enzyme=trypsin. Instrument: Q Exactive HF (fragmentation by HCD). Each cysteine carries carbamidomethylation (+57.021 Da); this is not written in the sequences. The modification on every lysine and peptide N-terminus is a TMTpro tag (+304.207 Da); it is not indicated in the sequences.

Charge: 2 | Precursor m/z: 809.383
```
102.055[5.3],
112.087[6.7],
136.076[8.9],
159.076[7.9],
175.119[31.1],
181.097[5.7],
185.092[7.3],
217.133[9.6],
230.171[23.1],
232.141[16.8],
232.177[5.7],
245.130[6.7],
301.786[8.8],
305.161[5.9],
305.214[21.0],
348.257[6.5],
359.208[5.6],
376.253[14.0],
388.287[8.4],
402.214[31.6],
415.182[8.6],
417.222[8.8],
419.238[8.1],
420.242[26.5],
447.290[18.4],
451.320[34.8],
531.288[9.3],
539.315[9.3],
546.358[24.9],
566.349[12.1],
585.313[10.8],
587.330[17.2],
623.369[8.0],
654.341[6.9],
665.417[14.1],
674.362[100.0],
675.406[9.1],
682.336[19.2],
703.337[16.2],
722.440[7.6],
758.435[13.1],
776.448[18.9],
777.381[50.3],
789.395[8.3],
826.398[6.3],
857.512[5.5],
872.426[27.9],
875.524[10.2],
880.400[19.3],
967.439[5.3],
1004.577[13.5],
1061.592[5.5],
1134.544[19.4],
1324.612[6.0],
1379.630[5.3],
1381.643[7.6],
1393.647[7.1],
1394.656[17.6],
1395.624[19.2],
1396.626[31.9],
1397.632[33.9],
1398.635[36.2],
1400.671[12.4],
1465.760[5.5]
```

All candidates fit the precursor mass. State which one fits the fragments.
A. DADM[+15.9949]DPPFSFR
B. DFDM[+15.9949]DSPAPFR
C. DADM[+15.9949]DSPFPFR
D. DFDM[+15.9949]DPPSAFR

Selected: B, DFDM[+15.9949]DSPAPFR. Number of matched b and y ions: 2 for A, 7 for B, 3 for C and 5 for D.

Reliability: 99%
Fragment ions:
175.119 → y1
419.238 → y3
587.330 → y5
674.362 → y6
789.395 → y7
420.242 → b1
682.336 → b3
305.161 → y2-17
402.214 → y3-17
872.426 → y8-64
880.400 → b5-64
967.439 → b6-64
539.315 → a2
654.341 → a3
777.381 → precursor-64(2+)
112.087 → imm R-17
305.214 → whole tag